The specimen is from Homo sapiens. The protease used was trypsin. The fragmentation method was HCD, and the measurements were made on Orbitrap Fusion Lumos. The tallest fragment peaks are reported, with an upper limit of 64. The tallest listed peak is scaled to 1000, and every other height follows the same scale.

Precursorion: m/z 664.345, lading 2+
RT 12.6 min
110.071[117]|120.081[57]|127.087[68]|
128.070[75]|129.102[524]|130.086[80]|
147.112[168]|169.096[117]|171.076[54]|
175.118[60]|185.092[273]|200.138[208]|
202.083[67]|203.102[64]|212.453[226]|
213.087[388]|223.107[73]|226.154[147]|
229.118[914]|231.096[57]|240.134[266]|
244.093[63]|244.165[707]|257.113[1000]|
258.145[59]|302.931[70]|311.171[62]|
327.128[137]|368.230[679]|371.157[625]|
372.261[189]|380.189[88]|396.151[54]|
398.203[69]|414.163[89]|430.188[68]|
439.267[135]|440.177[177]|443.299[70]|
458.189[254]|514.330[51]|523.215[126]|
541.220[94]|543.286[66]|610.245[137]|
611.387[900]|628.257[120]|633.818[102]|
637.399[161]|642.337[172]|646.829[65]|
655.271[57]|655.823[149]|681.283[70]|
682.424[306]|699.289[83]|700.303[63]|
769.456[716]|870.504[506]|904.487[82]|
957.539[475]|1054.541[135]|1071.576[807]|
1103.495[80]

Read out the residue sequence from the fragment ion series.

The neutral mass is 1326.675 Da for the 2+ precursor at m/z 664.345.

In the y series, reading runs from the C-terminus and begins at water plus a proton (19.018):
y1 147.112: +128.094 = K
y2 244.165: +97.053 = P
y3 372.261: +128.096 = K
y4 443.299: +71.038 = A
y5 514.330: +71.031 = A
y6 611.387: +97.057 = P
y7 682.424: +71.037 = A
y8 769.456: +87.032 = S
y9 870.504: +101.048 = T
y10 957.539: +87.035 = S
y11 1071.576: +114.037 = N
MH+ - last y ion: 256.11 = tentatively Q + Q

Reading the b ions from the N-terminus, with a proton (1.007) as the start:
b1 128.070: +127.063 = T with the terminal +26.02
b2 257.113: +129.043 = E
b3 371.157: +114.044 = N
b4 458.189: +87.032 = S

Matched to (+26.02)-TENSTSAPAAKPK, 1326.678 Da calc.

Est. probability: 0.90
Peak labels:
b2: 257.11
a2: 229.12
y6: 611.39
y11: 1071.58
y8: 769.46
y2: 244.17
int(PAAK): 368.23
b3: 371.16
y1-H2O: 129.10
y9: 870.50
y10: 957.54
y7: 682.42
int(APA): 240.13
b4: 458.19
int(AK): 200.14
y3: 372.26
b4-H2O: 440.18
y1: 147.11
y2-H2O: 226.15
y11-NH3: 1054.54
b6-H2O: 628.26
int(AP): 169.10
b5-H2O: 541.22
b7-H2O: 699.29
y1-NH3: 130.09
b1: 128.07
y4: 443.30
int(NS): 202.08
int(EN): 244.09
int(APAA): 311.17
y5: 514.33